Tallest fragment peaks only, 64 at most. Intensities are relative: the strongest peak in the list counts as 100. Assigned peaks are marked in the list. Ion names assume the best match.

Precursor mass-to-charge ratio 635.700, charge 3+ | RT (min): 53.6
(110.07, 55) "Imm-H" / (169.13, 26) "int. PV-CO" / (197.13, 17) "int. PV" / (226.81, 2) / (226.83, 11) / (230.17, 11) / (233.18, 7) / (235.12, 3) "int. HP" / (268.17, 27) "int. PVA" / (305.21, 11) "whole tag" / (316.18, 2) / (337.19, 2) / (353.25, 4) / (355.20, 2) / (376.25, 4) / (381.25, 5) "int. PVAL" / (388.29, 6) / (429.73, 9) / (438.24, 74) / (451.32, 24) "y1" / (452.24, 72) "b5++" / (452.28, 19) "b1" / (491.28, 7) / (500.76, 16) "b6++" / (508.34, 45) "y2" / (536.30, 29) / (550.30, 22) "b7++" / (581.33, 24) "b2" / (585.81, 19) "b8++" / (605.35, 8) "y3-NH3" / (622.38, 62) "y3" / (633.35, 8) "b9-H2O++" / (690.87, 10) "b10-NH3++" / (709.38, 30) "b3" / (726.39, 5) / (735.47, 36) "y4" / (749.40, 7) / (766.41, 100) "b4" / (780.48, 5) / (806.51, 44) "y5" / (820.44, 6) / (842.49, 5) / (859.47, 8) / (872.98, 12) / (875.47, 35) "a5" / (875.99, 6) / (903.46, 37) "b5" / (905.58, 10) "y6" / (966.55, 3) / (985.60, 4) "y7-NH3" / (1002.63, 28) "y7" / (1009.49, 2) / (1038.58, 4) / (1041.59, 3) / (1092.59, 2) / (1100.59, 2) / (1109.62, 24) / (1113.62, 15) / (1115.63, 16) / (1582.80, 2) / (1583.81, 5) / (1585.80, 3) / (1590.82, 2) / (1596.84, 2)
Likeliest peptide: (tmtpro)-FEQGHPVALNGK(tmtpro) - 0.99
Modified residues: a TMTpro tag on the N-terminus and a TMTpro tag on K12; Elemental formula: C74[13C]14H139N19[15N]4O23; Theoretical neutral mass: 1904.0765 Da; Explained intensity: 72%; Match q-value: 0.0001; Precursor neutral mass: 1904.078 Da

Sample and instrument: Proteolytic enzyme: trypsin. MS used: Orbitrap Fusion Lumos.